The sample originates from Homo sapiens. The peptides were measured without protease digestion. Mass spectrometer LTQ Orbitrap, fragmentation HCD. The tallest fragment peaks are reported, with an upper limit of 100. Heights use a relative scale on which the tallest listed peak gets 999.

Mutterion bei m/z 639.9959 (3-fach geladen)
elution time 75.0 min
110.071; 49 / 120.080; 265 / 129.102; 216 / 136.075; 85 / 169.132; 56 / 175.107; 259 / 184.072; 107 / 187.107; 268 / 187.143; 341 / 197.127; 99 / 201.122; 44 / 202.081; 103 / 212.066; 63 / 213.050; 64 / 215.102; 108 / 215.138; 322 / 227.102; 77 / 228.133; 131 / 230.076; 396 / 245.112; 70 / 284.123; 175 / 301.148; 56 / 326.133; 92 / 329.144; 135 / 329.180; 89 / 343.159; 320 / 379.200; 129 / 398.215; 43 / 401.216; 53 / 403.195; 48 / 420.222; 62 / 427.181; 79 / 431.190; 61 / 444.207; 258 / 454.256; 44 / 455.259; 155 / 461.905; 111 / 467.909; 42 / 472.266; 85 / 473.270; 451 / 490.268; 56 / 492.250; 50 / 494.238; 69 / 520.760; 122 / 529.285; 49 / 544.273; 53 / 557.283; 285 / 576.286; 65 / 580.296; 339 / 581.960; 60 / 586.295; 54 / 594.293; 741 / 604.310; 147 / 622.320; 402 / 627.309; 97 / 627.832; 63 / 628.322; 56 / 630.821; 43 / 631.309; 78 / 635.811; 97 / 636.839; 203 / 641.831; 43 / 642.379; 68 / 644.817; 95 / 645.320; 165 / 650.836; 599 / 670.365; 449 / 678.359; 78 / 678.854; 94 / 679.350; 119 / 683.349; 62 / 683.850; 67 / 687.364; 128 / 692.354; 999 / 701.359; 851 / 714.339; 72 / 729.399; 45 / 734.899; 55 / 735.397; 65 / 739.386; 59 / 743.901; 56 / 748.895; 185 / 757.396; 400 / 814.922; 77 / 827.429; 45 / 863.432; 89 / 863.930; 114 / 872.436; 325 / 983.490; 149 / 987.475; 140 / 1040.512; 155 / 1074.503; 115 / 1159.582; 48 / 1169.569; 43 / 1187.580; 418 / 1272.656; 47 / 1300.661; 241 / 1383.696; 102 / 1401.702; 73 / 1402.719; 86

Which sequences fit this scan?
SGKFHISPEGFLTINDVG - 0.99

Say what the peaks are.
mz,ion
110.07,H immonium
120.08,F immonium
175.11,y2
187.11,int. DV-CO
187.14,int. LT-CO
197.13,int. LT-H2O
201.12,int. IS
202.08,int. ND-CO
215.10,int. DV
215.14,int. LT
227.10,int. PE
228.13,int. IN
230.08,int. ND
284.12,int. PEG
329.14,int. NDV
329.18,int. TIN
343.16,int. IND
379.20,b7 2+
398.22,int. FHI
403.20,b4-NH3
420.22,b4
431.19,int. PEGF
444.21,int. TIND
492.25,b9 2+
520.76,b10 2+
529.29,a5
544.27,int. PEGFL
557.28,b5
594.29,b11 2+
641.83,b12-H2O 2+
645.32,int. PEGFLT
650.84,b12 2+
670.37,b6
692.35,b13-H2O 2+
701.36,b13 2+
729.40,a7
739.39,b7-H2O
748.90,b14-H2O 2+
757.40,b7
814.92,b15 2+
863.43,b16-H2O 2+
863.93,b16-NH3 2+
872.44,b16 2+
983.49,b9
1040.51,b10
1159.58,a11
1169.57,b11-H2O
1187.58,b11
1300.66,b12
1383.70,b13-H2O
1401.70,b13

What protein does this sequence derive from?
Peroxidasin homolog (PXDN, Q92626), residues 568 to 585.

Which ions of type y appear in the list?
y2.

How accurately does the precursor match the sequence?
The calculated m/z equals 639.9950; accordingly, the error equals +1.4 ppm.

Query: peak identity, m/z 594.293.
m/z 594.293 is b11 2+: the first 11 residues (SGKFHISPEGF), charge 2+.